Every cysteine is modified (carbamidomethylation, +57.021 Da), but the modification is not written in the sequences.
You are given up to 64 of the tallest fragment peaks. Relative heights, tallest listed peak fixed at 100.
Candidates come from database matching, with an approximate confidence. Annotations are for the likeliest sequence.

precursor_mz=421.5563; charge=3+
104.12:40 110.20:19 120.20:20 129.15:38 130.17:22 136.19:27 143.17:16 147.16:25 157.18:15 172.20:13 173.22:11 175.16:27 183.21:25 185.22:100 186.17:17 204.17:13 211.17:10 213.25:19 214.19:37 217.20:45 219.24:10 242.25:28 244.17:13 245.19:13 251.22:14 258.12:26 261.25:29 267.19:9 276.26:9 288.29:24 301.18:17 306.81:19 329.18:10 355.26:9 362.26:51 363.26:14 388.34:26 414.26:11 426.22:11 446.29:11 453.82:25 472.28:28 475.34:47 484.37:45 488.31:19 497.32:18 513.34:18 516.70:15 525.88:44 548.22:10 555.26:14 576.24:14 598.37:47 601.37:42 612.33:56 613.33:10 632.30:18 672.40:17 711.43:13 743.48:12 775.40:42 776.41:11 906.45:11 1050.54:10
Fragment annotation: imm. M 104.12, imm. H 110.20, y1-H2O 129.15, imm. Y 136.19, y1 147.16, a2 185.22, y2 204.17, b2 213.25, a3 242.25, y3-NH3 244.17, y3 261.25, y6++ 306.81, y4 362.26, y4 isotope 363.26, y7++ 388.34, y8++ 453.82, y5 475.34, b5 488.31, y9++ 497.32, y10++ 525.88, y6 612.33, y6 isotope 613.33, y7 775.40, y7 isotope 776.41, y8 906.45, y10 1050.54
Top hit: IVGSMYHLTGGK
Reliability: 99%
Runners-up: nothing close
Elemental formula: C56H91N15O16S
Calculated monoisotopic mass: 1261.6489 Da
Share of listed intensity explained: 51%
Bonds covered: 10 of 11
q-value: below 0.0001
Observed mass: 1261.647 Da
Residues the ladder does not order: I1-V2

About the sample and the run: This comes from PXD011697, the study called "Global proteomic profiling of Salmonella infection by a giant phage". The sample was obtained from Salmonella phage SPN3US. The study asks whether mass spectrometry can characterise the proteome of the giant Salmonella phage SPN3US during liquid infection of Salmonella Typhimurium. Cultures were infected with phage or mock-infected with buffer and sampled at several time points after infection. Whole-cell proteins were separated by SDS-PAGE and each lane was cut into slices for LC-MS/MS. Conditions of this sample: material: cells; medium: M9CA medium with glucose. Proteins were subjected to digestion with trypsin. Source instrument: Orbitrap Fusion Lumos. Fragment m/z values are accurate only to about 0.5.